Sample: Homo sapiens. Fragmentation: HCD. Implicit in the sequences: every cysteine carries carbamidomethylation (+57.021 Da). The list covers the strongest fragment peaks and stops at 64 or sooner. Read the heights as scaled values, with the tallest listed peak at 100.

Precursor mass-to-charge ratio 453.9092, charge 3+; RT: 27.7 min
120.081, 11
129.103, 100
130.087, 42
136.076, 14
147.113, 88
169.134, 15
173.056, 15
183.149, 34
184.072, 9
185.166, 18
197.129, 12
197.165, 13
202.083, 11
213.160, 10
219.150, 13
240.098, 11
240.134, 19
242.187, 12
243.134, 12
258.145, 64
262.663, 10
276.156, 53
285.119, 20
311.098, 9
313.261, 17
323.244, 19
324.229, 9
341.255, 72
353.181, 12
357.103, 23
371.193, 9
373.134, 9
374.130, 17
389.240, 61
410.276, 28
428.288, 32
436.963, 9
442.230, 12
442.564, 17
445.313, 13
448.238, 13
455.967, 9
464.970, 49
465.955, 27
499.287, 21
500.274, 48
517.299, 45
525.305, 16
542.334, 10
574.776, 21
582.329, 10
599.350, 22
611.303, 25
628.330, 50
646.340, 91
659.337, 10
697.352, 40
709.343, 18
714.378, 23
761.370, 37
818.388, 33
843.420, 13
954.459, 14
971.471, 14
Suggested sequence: KIVSNGDEQLEK, high
Modified residues: none | Chemical formula: C57H98N16O22 | Calculated mass: 1358.7042 Da | Mass error: +1.2 ppm | Intensity explained: 75% | Source protein: Rab GTPase-activating protein 1-like (RABGAP1L, Q5R372) | Protein's organism: Homo sapiens | Precursor neutral mass: 1358.706 Da
Explained peaks: y1 = 147.11, y2 = 276.16, y3 = 389.24, y4 = 517.30, y5 = 646.34, y6 = 761.37, y7 = 818.39, b2 = 242.19, b3 = 341.26, b4 = 428.29, b5 = 542.33, b6 = 599.35, b7 = 714.38, b8 = 843.42, b9 = 971.47, y1-H2O = 129.10, y1-NH3 = 130.09, y2-H2O = 258.15, y4-H2O = 499.29, y4-NH3 = 500.27, y5-H2O = 628.33, b3-H2O = 323.24, b3-NH3 = 324.23, b4-H2O = 410.28, b5-NH3 = 525.31, b5-H2O^2+ = 262.66, b6-NH3 = 582.33, b7-NH3 = 697.35, b9-NH3 = 954.46, a3 = 313.26, parent-NH3^3+ = 448.24, int GD = 173.06, int SN-H2O = 184.07, int IV-CO = 185.17, int SN = 202.08, int IV = 213.16, int LE = 243.13, int EQL-H2O = 353.18, int EQL = 371.19, int DEQ = 373.13, int SNGD = 374.13